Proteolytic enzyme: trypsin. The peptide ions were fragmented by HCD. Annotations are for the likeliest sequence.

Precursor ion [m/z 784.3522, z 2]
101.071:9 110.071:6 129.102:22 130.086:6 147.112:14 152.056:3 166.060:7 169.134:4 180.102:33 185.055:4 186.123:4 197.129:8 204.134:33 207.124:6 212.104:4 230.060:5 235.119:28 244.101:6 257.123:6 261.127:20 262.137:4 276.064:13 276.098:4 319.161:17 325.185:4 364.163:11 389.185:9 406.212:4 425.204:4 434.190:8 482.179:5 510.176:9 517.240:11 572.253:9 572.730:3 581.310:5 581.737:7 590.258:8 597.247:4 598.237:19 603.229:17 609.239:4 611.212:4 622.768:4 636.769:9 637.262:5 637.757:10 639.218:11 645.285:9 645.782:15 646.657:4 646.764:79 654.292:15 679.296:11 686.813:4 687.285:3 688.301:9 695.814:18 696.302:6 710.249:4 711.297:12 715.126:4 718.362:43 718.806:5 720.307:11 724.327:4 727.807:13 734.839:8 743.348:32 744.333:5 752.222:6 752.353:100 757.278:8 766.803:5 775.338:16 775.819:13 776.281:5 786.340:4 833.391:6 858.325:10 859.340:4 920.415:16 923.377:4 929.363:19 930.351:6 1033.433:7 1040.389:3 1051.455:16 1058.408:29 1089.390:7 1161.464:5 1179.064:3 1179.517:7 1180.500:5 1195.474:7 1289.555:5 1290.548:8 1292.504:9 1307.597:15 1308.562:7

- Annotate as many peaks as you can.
  y1: 147.112
y2: 262.137
y3: 425.204
y4: 581.310
y5: 718.362
y6: 833.391
y7: 920.415
y8: 1051.455
y9: 1179.517
y9(2+): 590.258
y10: 1307.597
y10(2+): 654.292
y11(2+): 727.807
b2: 261.127
b3: 389.185
b4: 517.240
b9(2+): 572.253
b11(2+): 711.297
y1-18: 129.102
y1-17: 130.086
y8-18: 1033.433
y10-17: 1290.548
y10-17(2+): 645.782
y11-64(2+): 695.814
y11-18(2+): 718.806
b2-64: 197.129
b3-64: 325.185
b7-64: 786.340
b10-17: 1289.555
b10-17(2+): 645.285
precursor-64(2+): 752.353
precursor-18(2+): 775.338
imm Q: 101.071
imm H: 110.071

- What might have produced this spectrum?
  IM(ox)QQMSDHRYDK 99%
Further peaks fit a co-eluting peptide: C(cam)DPHEATC(cam)YDDGK, 2+, precursor 784.29. Ions: y2 204.134, b2 276.064, y3 319.161, y4 434.190, b4 510.176, y5 597.247, b5 639.218, b6 710.249, y6 757.278, y7 858.325, y8 929.363, y9 1058.408